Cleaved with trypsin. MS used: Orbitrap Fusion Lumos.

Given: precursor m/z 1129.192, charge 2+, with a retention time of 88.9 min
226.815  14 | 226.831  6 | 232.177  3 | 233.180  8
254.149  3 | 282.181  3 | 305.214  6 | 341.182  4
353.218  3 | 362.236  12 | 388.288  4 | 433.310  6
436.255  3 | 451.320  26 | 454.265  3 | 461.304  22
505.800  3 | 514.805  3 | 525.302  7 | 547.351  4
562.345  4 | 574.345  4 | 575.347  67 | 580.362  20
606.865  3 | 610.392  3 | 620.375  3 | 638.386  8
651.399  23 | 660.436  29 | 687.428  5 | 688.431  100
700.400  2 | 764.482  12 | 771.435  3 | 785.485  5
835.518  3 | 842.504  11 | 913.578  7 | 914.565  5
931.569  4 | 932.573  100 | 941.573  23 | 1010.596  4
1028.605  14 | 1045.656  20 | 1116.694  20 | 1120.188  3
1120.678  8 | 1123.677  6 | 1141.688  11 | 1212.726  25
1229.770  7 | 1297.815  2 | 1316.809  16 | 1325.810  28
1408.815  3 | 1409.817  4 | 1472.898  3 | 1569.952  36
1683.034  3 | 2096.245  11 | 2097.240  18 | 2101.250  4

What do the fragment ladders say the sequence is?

Neutral mass 2256.369 Da (precursor m/z 1129.192, 2+).

Here is the y series, read from the C-terminus and starting from water plus a proton (19.018):
y1 451.320: +432.302 = K(+304.21)
y2 580.362: +129.042 = E
y3 651.399: +71.037 = A
y4 764.482: +113.083 = L/I
y5 835.518: +71.036 = A
y6 932.573: +97.055 = P
y7 1045.656: +113.083 = L/I
y8 1116.694: +71.038 = A
y9 1229.770: +113.076 = L/I
y10 1316.809: +87.039 = S
y? 1472.898: +156.089 = maybe R, or G + V; order not shown
y? 1569.952: +97.054 = P
y? 1683.034: +113.082 = L/I
Subtracting the last y ion from MH+: 574.34 = maybe N + R, after taking off the terminal +304.21; order not shown

b ladder, read from the N-terminal end, beginning with a proton (1.007):
b1 362.236: +361.229 = G with the terminal +304.21
b2 461.304: +99.068 = V
b3 575.347: +114.043 = N
b4 688.431: +113.084 = L/I
b5 785.485: +97.054 = P
b6 842.504: +57.019 = G
b7 941.573: +99.069 = V
b8 1028.605: +87.032 = S
b9 1141.688: +113.083 = L/I
b10 1212.726: +71.038 = A
b11 1325.810: +113.084 = L/I

The peptide assignment is [+304.2071]-GVNLPGVSIALPALAEK[+304.2071], for which the calculated mass is 2256.370 Da. The ladders do not distinguish L from I.

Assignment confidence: high
Annotated peaks:
| m/z | ion |
|---|---|
| 688.43 | b4 |
| 932.57 | y6 |
| 575.35 | b3 |
| 1569.95 | y13 |
| 660.44 | a4 |
| 1325.81 | b11 |
| 451.32 | y1 |
| 1212.73 | b10 |
| 651.40 | y3 |
| 941.57 | b7 |
| 461.30 | b2 |
| 1116.69 | y8 |
| 580.36 | y2 |
| 1045.66 | y7 |
| 1316.81 | y10 |
| 1028.61 | b8 |
| 764.48 | y4 |
| 362.24 | b1 |
| 1141.69 | b9 |
| 842.50 | b6 |
| 1120.68 | precursor-17^2+ |
| 913.58 | a7 |
| 1229.77 | y9 |
| 525.30 | internal PGVSIA |
| 433.31 | a2 |
| 305.21 | cleaved tag |
| 1123.68 | b9-18 |
| 785.49 | b5 |
| 914.57 | y6-18 |
| 1010.60 | b8-18 |
| 547.35 | a3 |
| 562.35 | y2-18 |
| 341.18 | internal PGVS |
| 1472.90 | y12 |
| 454.27 | internal PGVSI |
| 254.15 | internal PGV |
| 835.52 | y5 |
| 282.18 | internal ALP |
| 1683.03 | y14 |
| 1120.19 | precursor-18^2+ |
| 353.22 | internal ALPA |
| 1297.82 | a11 |